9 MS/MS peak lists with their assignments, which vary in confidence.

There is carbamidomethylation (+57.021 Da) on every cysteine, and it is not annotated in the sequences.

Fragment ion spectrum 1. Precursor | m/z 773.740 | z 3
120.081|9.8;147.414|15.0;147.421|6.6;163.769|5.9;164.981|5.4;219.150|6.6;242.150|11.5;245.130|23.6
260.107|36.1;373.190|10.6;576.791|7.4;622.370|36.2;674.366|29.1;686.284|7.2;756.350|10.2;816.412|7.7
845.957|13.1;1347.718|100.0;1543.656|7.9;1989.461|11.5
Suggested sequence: unassigned

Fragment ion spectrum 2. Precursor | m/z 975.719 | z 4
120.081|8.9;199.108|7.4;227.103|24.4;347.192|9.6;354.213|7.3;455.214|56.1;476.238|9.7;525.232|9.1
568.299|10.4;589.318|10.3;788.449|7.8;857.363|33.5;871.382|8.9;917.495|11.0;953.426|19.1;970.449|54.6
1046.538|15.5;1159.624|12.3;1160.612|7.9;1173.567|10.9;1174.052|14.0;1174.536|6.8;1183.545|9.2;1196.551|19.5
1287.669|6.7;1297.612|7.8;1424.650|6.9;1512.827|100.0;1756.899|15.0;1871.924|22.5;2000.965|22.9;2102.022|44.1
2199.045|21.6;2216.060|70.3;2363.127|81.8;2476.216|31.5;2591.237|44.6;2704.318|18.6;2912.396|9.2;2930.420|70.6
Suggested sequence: VAGANEAEDLPEIDIFNTEDEDPQKLEEAKLEAEK
Estimated probability: 99%
Not ruled out: n/a
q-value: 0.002 | Organism: Trichoplusia ni | Order taken from the database: V1-D9, P11-E12, E21-D22, P23-K25, A29-K30, A33-K35
Ions assigned:
120.081|8.9 (Imm-F);199.108|7.4 (internal-PE-CO);227.103|24.4 (internal-PE);347.192|9.6 (y3);354.213|7.3 (internal-PQK);455.214|56.1 (internal-EDLP);476.238|9.7 (y4);525.232|9.1 (b6-NH3)
568.299|10.4 (internal-PEIDI);589.318|10.3 (y5);788.449|7.8 (y7);857.363|33.5 (b9);871.382|8.9 (unassigned);917.495|11.0 (y8);953.426|19.1 (b10-NH3);970.449|54.6 (b10)
1046.538|15.5 (y9);1159.624|12.3 (y10);1160.612|7.9 (unassigned);1173.567|10.9 (unassigned);1174.052|14.0 (unassigned);1174.536|6.8 (unassigned);1183.545|9.2 (unassigned);1196.551|19.5 (b12)
1287.669|6.7 (unassigned);1297.612|7.8 (unassigned);1424.650|6.9 (b14);1512.827|100.0 (y13);1756.899|15.0 (y15);1871.924|22.5 (y16);2000.965|22.9 (y17);2102.022|44.1 (y18)
2199.045|21.6 (y19-NH3);2216.060|70.3 (y19);2363.127|81.8 (y20);2476.216|31.5 (y21);2591.237|44.6 (y22);2704.318|18.6 (y23);2912.396|9.2 (y25-H2O);2930.420|70.6 (y25)

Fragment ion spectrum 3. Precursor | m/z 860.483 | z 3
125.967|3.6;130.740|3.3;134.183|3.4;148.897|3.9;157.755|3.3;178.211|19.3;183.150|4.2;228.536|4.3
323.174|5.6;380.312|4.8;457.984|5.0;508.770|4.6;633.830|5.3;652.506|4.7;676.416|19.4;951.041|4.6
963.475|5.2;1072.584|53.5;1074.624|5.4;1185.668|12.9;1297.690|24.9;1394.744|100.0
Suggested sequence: LPAPLPLNLNAAPPQPSPDYPLRK
Estimated probability: 35%
Not ruled out: other 65%
Ions assigned:
125.967|3.6 (unassigned);130.740|3.3 (unassigned);134.183|3.4 (unassigned);148.897|3.9 (unassigned);157.755|3.3 (unassigned);178.211|19.3 (unassigned);183.150|4.2 (a2);228.536|4.3 (unassigned)
323.174|5.6 (unassigned);380.312|4.8 (unassigned);457.984|5.0 (unassigned);508.770|4.6 (unassigned);633.830|5.3 (unassigned);652.506|4.7 (unassigned);676.416|19.4 (y5);951.041|4.6 (unassigned)
963.475|5.2 (unassigned);1072.584|53.5 (y9);1074.624|5.4 (unassigned);1185.668|12.9 (unassigned);1297.690|24.9 (y11);1394.744|100.0 (y12)

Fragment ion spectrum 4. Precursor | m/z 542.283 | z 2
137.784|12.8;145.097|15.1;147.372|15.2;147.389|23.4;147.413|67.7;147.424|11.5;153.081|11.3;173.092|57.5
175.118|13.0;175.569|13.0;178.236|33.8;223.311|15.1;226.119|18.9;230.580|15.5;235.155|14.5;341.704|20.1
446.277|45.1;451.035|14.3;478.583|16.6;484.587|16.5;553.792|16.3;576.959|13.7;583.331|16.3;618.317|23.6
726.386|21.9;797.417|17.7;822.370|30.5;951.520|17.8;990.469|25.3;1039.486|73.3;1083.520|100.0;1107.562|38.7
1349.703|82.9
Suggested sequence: unknown

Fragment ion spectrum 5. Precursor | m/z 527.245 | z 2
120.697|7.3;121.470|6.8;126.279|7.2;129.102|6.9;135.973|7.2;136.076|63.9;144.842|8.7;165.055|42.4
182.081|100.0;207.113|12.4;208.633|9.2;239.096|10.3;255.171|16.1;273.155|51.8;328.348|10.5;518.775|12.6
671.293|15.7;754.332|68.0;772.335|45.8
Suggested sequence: no confident match

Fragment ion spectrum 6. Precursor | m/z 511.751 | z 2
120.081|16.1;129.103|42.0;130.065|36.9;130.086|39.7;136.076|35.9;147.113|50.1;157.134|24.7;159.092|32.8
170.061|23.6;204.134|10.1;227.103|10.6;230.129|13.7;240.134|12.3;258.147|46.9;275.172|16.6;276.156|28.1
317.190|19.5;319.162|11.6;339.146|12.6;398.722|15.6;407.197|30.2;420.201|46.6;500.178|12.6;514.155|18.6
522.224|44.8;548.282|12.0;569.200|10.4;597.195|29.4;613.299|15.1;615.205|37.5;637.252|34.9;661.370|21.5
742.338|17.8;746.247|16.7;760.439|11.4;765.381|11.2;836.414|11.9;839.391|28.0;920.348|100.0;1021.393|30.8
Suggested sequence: unassigned

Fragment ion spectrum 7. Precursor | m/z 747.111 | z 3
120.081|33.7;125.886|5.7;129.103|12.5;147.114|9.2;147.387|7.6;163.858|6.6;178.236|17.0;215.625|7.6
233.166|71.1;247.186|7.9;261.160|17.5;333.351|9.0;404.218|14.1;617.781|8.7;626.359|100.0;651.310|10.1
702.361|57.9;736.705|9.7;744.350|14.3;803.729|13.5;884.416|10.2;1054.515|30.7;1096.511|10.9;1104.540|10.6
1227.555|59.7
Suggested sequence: unknown

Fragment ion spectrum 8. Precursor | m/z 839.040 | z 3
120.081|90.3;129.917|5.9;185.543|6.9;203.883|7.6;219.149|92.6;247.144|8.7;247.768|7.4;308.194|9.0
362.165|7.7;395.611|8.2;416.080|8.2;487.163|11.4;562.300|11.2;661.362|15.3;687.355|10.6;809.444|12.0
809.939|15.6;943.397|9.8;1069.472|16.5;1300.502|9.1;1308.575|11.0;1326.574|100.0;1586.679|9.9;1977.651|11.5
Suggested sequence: unassigned

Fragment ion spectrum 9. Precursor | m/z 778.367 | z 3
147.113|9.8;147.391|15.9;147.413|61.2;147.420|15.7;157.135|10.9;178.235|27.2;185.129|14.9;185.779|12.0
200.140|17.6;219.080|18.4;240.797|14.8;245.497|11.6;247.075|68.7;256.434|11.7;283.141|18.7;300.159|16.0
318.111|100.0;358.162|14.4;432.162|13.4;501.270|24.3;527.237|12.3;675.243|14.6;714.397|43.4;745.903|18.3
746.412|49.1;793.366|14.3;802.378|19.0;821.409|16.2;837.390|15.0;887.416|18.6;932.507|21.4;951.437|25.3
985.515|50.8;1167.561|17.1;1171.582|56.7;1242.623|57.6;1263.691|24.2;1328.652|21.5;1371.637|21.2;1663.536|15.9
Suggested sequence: none found

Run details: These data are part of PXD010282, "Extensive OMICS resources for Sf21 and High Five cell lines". The study's record names Spodoptera frugiperda and Trichoplusia ni. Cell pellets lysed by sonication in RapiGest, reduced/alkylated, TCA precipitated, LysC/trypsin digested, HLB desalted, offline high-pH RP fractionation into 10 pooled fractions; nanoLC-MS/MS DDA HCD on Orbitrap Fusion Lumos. The sample was digested using trypsin. Fragments with a clear isotope pattern were recalculated as singly charged ions.